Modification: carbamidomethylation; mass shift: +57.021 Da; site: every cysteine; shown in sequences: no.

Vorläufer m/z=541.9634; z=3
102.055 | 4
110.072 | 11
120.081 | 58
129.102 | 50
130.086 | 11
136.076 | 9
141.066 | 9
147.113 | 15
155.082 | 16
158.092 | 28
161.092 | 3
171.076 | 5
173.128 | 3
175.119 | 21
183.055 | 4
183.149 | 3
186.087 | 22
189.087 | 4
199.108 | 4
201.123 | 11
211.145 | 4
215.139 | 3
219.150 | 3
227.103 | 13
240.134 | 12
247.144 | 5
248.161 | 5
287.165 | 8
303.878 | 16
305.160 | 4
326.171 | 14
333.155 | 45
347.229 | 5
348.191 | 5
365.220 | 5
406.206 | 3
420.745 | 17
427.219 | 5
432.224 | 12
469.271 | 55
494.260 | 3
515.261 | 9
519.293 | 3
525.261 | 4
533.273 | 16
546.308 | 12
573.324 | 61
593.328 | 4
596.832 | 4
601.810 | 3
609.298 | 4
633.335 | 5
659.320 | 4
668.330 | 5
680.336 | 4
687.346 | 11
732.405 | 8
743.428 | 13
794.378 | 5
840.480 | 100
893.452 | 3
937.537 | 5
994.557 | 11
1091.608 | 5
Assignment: NAFVTPGPPGIPEVTK
Posterior probability: 99%
Modifications: none | Chemical formula: C75H118N18O22 | Error: +1.0 ppm | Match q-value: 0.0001 | Protein match: Titin (TTN, Q8WZ42) | Residues: 27988-28003
Peaks accounted for:
* 102.055 = immonium E
* 120.081 = immonium F
* 129.102 = y1-H2O
* 130.086 = y1-NH3
* 147.113 = y1
* 155.082 = int(PG)
* 158.092 = a2
* 173.128 = int(VT-CO)
* 183.149 = int(IP-CO)
* 186.087 = b2
* 199.108 = int(TP)
* 201.123 = int(VT)
* 211.145 = int(IP)
* 219.150 = int(FV-CO)
* 227.103 = int(PE)
* 247.144 = int(FV)
* 248.161 = y2
* 287.165 = y5++
* 305.160 = a3
* 326.171 = int(PEV)
* 333.155 = b3
* 347.229 = y3
* 348.191 = int(FVT)
* 365.220 = int(PPGI)
* 406.206 = int(PGPPG)
* 420.745 = y8++
* 427.219 = int(PEVT)
* 432.224 = b4
* 469.271 = y9++
* 494.260 = int(PGIPE)
* 515.261 = b5-H2O
* 519.293 = int(PGPPGI)
* 533.273 = b5
* 546.308 = y11++
* 573.324 = y5
* 593.328 = int(PGIPEV)
* 596.832 = y12++
* 687.346 = b7
* 743.428 = y7
* 840.480 = y8
* 937.537 = y9
* 994.557 = y10
* 1091.608 = y11

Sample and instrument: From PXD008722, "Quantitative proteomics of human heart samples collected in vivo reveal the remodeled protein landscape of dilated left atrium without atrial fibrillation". The sample comes from Homo sapiens. Experimental condition: material: right atrium biopsy; clinical group: mitral valve regurgitation; fraction: 8. The protein sample was treated with trypsin for digestion. Instrument: Q Exactive (fragmentation by HCD).